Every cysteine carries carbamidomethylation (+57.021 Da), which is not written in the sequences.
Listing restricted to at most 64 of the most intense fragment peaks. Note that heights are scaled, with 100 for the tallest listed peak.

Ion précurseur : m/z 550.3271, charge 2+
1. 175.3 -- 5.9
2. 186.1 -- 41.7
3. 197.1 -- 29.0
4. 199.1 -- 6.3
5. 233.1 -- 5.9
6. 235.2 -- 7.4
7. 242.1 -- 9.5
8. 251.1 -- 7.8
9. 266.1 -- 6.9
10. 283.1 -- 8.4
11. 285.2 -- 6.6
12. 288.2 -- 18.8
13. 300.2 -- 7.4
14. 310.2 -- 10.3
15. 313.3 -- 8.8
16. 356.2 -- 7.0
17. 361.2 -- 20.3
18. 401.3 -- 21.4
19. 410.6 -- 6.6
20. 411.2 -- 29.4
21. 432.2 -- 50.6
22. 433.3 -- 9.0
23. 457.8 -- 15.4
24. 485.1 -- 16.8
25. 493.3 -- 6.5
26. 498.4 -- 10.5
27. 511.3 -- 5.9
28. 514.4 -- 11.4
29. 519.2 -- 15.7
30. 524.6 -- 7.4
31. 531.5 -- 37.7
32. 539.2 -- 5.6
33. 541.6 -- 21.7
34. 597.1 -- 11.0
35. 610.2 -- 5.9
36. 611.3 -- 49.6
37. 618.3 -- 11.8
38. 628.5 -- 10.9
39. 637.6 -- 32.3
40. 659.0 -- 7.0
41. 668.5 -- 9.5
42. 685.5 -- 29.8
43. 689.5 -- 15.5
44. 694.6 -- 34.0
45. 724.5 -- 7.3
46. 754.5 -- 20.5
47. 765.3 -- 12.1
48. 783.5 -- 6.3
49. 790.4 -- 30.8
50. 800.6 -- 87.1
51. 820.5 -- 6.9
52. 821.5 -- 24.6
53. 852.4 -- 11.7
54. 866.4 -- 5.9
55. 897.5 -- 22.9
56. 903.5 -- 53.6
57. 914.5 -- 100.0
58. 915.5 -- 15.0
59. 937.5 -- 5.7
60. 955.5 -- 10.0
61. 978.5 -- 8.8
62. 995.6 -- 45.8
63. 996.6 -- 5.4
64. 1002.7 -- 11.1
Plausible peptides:
#1 PVLTAVSGVTR 0.99
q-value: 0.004
Protein: Zinc finger CCCH domain-containing protein 11A (Zc3h11a, Q6NZF1)
Species: Mus musculus
Peak labels: 197.1 [b2], 251.1 [y5-H2O++], 310.2 [b3], 411.2 [b4], 432.2 [y4], 433.3 [y4 iso1], 519.2 [y5], 541.6 [parent-H2O++], 618.3 [y6], 668.5 [b7], 689.5 [y7], 790.4 [y8], 897.5 [a10], 903.5 [y9], 1002.7 [y10]

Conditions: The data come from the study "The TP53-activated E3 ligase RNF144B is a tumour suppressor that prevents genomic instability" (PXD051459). The analysed material came from Mus musculus. The sample: material: oncogene-expressing (E1A, HRas G12V) mouse embryonic fibroblasts; genotype: control shRNA (Renilla); medium: DMEM with 10% FBS. Proteins were digested with trypsin. Instrument: Orbitrap Eclipse, HCD. The fragment scans are low resolution (about ±0.5 m/z).